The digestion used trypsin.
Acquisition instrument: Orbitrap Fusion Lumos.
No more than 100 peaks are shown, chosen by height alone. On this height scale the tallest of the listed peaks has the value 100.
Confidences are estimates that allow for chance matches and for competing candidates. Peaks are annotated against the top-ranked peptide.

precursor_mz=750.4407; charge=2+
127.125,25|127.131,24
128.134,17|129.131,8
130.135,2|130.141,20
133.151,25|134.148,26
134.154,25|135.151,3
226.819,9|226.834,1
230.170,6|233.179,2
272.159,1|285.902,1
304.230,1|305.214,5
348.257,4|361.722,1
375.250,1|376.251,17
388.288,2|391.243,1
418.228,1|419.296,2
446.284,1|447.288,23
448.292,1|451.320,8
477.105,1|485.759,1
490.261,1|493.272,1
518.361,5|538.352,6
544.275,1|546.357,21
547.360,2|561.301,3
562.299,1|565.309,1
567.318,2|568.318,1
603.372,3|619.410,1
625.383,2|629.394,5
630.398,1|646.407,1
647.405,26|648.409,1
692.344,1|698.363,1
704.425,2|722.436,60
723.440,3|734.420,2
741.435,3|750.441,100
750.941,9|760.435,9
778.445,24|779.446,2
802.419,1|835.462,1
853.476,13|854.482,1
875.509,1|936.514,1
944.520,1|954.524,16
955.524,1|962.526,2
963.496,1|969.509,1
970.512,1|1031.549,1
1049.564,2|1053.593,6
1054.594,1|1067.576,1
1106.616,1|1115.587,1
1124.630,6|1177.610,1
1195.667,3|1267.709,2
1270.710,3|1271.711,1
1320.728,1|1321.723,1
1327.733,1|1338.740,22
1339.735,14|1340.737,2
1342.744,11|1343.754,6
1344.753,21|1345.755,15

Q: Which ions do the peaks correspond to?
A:
750.441	p++
722.436	y4
134.148	tag reporter
647.405	b4
127.125	tag reporter
134.154	tag reporter
133.151	tag reporter
127.131	tag reporter
778.445	b5
447.288	b2
546.357	b3
130.141	tag reporter
128.134	tag reporter
376.251	b1
954.524	y6
853.476	y5
750.941	p++ 13C
760.435	b5-H2O
129.131	tag reporter
451.320	y1
538.352	y2
1053.593	y7
1124.630	y8
305.214	whole tag
629.394	b4-H2O
518.361	a3
348.257	a1
723.440	y4 13C
135.151	tag reporter
741.435	p-H2O++
625.383	y3
130.135	tag reporter
704.425	y4-H2O
962.526	b7
1049.564	b8
419.296	a2
779.446	b5 13C
547.360	b3 13C
854.482	y5 13C
955.524	y6 13C
648.409	b4 13C
619.410	a4
1054.594	y7 13C
936.514	y6-H2O
361.722	y4++
1031.549	b8-H2O
835.462	y5-H2O
1106.616	y8-H2O
630.398	b4-H2O 13C
448.292	b2 13C
944.520	b7-H2O
272.159	int AVT

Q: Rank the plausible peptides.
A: [TMTpro]-AAVTMPSSK[TMTpro]
Posterior probability: 0.99

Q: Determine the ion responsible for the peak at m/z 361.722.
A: m/z 361.722 is assigned as y4++, that is, the last 4 residues (PSSK), charge 2+.

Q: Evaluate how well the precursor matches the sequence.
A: The calculated m/z comes out at 750.4410, for an error of -0.4 ppm.

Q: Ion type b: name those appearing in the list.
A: b1, b2, b3, b4, b5, b7 and b8.

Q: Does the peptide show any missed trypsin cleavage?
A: No.